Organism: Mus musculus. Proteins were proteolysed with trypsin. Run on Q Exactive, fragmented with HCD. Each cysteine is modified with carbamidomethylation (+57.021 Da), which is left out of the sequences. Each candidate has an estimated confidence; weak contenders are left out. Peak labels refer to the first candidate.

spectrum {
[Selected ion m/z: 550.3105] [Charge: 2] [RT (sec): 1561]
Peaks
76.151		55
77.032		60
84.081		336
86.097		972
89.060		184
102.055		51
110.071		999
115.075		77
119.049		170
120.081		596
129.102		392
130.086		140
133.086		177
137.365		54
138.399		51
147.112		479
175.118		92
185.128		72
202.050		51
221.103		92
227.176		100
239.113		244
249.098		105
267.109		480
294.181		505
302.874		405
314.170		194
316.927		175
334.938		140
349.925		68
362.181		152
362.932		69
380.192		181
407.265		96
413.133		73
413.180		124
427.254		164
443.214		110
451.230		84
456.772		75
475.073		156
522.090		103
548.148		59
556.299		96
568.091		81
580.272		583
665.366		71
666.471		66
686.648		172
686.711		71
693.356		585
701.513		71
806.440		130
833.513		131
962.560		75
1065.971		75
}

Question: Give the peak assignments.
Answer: 147.112: y1, 294.181: y2, 407.265: y3, 833.513: y7, 962.560: y8, 267.109: b2, 380.192: b3, 451.230: b4, 580.272: b5, 693.356: b6, 806.440: b7, 129.102: y1-H2O, 130.086: y1-NH3, 249.098: b2-H2O, 362.181: b3-H2O, 239.113: a2, 665.366: a6, 185.128: internal-LA, 227.176: internal-II, 314.170: internal-ELA, 427.254: internal-LAEI, 443.214: internal-ELAE, 84.081: imm K-NH3, 86.097: imm L/I, 102.055: imm E, 110.071: imm H, 120.081: imm F

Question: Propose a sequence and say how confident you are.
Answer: HELAEIIFK
Certainty: 0.99